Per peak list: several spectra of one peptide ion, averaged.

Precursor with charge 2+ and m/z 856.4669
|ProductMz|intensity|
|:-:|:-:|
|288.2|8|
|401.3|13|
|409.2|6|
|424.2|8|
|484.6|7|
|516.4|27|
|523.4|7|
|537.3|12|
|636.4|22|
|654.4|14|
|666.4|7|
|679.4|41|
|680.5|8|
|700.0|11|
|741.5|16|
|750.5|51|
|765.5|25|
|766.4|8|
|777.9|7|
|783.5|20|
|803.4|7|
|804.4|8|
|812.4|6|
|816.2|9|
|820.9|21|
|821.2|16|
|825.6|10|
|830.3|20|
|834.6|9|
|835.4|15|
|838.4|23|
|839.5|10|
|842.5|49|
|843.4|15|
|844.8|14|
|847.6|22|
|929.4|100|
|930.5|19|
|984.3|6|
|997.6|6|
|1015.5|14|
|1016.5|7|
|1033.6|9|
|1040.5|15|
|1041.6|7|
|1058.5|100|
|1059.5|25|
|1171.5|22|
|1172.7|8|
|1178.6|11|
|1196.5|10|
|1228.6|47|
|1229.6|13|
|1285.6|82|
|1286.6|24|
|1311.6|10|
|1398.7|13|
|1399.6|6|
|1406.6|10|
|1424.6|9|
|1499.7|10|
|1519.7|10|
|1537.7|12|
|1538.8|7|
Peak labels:
y2 288.2
y3 401.3
y4 516.4
y5 679.4
y6 842.5
y7 929.4
y8 1058.5
y9 1171.5
y10 1228.6
y11 1285.6
y12 1398.7
y12^2 700.0
y13 1499.7
y13^2 750.5
b7 654.4
b8 783.5
b10 1033.6
b11 1196.5
b12 1311.6
b13 1424.6
b14 1537.7
y8-H2O 1040.5
y13-H2O^2 741.5
b4-H2O 409.2
b6-H2O 523.4
b7-H2O 636.4
b8-H2O 765.5
b10-H2O 1015.5
b11-H2O 1178.6
b13-H2O 1406.6
b14-H2O 1519.7
parent-H2O^2 847.6
y5 iso1 680.5
b8-H2O iso1 766.4
y6 iso1 843.4
y7 iso1 930.5
b10-H2O iso1 1016.5
y8 iso1 1059.5
y9 iso1 1172.7
y10 iso1 1229.6
y11 iso1 1286.6
y12 iso1 1399.6
b14 iso1 1538.8
Top hit: LVTLGGLESYYDIIR
Assignment confidence: 0.99
Modifications: none
Chemical formula: C79H126N18O24
From protein: Probable glutamine--fructose-6-phosphate aminotransferase [isomerizing] (SPBC12C2.11, Q09740)
Location: 366-380
Protein's organism: Schizosaccharomyces pombe

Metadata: Origin (species): Schizosaccharomyces pombe. Fragmented by CID. Fragment tolerance: 0.5 m/z.